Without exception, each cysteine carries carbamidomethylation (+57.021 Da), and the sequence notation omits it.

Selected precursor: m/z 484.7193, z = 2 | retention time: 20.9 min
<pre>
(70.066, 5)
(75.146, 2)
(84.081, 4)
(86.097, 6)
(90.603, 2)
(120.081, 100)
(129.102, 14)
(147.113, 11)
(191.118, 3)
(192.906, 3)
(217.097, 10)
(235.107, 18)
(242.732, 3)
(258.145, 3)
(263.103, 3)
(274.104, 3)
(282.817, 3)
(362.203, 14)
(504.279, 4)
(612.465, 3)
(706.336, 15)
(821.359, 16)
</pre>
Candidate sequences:
1) FDSDAASQK, high
Monoisotopic mass: 967.4247 Da
Precursor error: -0.7 ppm
Measured neutral mass: 967.424 Da
Residues the ladder does not order: S3-D4, S7-Q8
Assigned peaks: immonium K-NH3 = 84.081, immonium F = 120.081, y_1-H2O = 129.102, y_1 = 147.113, a_2 = 235.107, y_2-NH3 = 258.145, b_2 = 263.103, internal SDA = 274.104, y_3 = 362.203, y_5 = 504.279, y_7 = 706.336, y_8 = 821.359

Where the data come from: The biological source of the sample is Homo sapiens. Conditions of this sample: strain: OVCAR5; material: exosomes from cell culture; health: epithelial ovarian cancer; method: Q Exactive LC-MS/MS. Note that fragmentation was by HCD.